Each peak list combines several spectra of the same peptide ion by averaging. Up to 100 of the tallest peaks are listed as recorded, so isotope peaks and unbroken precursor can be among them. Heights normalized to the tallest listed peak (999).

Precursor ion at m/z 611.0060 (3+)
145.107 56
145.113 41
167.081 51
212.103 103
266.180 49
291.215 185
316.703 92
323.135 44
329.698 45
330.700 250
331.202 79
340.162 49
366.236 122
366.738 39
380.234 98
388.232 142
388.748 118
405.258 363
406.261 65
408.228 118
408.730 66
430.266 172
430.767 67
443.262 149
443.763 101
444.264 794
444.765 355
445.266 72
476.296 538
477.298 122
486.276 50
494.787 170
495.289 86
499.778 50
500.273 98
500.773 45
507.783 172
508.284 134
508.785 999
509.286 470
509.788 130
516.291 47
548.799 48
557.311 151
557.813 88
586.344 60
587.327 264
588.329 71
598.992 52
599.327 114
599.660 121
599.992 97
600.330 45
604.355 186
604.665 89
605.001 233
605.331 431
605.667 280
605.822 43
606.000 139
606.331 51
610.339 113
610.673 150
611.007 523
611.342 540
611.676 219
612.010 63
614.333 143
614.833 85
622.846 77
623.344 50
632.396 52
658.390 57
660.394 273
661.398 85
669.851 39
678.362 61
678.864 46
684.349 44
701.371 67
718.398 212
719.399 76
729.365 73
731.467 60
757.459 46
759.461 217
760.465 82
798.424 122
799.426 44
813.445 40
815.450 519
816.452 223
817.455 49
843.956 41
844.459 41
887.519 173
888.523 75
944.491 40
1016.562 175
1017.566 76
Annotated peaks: y1 +K[iTRAQ4plex] at 291.215 | y2 +N at 405.258 | y3 +A at 476.296 | y4 +Q at 604.355 | y5 +N at 718.398 | y6 +P at 815.450 | y6++ at 408.228 | y7 +E at 944.491 | b3++ +[iTRAQ4plex]-GK[iTRAQ4plex]G at 266.180 | b4 +E at 660.394 | b4++ at 330.700 | b5 +V at 759.461 | b5++ at 380.234 | b6 +Q at 887.519 | b6++ at 444.264 | b7 +E at 1016.562 | b7++ at 508.785 | b8++ +P at 557.311 | b9++ +N at 614.333 | b10++ +Q at 678.362 | y2-NH3 at 388.232 | y4-H2O at 586.344 | y4-NH3 at 587.327 | y5-NH3 at 701.371 | y6-NH3 at 798.424 | b7-H2O++ at 499.778 | b7-NH3++ at 500.273 | b8-NH3++ at 548.799 | b9-NH3++ at 605.822 | b10-NH3++ at 669.851 | a4 at 632.396 | a5 at 731.467 | p-H2O+++ at 605.001 | p-NH3+++ at 605.331 | p+++ at 611.007 | int(PN) at 212.103 | int(PNQ) at 340.162 | intact tag at 145.107 | b4++ isotope at 331.202 | y2 isotope at 406.261 | y6++ isotope at 408.730 | b6++ isotope at 444.765 | b6++ 2nd isotope at 445.266 | y3 isotope at 477.298 | b7-NH3++ isotope at 500.773 | b7++ isotope at 509.286 | b7++ 2nd isotope at 509.788 | b8++ isotope at 557.813 | y4-NH3 isotope at 588.329 | p-NH3+++ isotope at 605.667 | p-NH3+++ 2nd isotope at 606.000 | p-NH3+++ 3rd isotope at 606.331 | p+++ isotope at 611.342 | p+++ 2nd isotope at 611.676 | p+++ 3rd isotope at 612.010 | b9++ isotope at 614.833 | b4 isotope at 661.398 | b10++ isotope at 678.864 | y5 isotope at 719.399 | b5 isotope at 760.465 | y6-NH3 isotope at 799.426 | y6 isotope at 816.452 | y6 2nd isotope at 817.455 | b6 isotope at 888.523 | b7 isotope at 1017.566
Candidate: [iTRAQ4plex]-GK[iTRAQ4plex]GEVQEPNQANK[iTRAQ4plex]
Confidence in the match: secure, 99%
Modified residues: an iTRAQ 4-plex tag on the N-terminus, an iTRAQ 4-plex tag on K2 and an iTRAQ 4-plex tag on K13 | Chemical formula: C69[13C]9H131N22[15N]3O25 | Calculated monoisotopic mass: 1829.9961 Da | Explained intensity: 80% | Cleavages seen: 10 of 12 | Species: Plasmodium falciparum | Order taken from the database: G1-G3

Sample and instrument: Sample origin: Plasmodium falciparum. The data were collected using HCD fragmentation.